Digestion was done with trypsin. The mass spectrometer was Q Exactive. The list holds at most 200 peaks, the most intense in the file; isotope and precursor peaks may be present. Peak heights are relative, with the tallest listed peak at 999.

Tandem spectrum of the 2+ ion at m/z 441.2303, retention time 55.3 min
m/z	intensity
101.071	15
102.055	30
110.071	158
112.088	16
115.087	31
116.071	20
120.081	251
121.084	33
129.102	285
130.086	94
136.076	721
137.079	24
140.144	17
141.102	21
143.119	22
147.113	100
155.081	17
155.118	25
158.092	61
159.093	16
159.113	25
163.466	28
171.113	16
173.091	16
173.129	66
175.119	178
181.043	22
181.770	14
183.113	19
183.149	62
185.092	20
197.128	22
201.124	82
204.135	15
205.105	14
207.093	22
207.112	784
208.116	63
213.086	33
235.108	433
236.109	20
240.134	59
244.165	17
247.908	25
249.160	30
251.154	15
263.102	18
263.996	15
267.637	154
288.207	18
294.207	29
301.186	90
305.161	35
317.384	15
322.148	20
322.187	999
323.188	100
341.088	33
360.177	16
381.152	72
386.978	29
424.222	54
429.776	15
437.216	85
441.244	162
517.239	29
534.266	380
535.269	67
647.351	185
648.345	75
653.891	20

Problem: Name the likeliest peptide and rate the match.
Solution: AYLPDFR - 98%

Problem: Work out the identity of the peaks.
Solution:
175.12 y1
322.19 y2
437.22 y3
534.27 y4
267.64 y4^2
647.35 y5
235.11 b2
158.09 y1-17
305.16 y2-17
517.24 y4-17
207.11 a2
185.09 int PD-28
213.09 int PD
263.10 int DF
112.09 imm R-17
120.08 imm F
136.08 imm Y
121.08 imm F iso1
137.08 imm Y iso1
208.12 a2 iso1
236.11 b2 iso1
323.19 y2 iso1
535.27 y4 iso1

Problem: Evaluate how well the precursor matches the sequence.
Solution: The error is +2.0 ppm, given a calculated m/z of 441.2294.

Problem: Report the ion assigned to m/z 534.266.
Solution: The peak at m/z 534.266 belongs to y4, i.e. the last 4 residues (PDFR), charge 1+.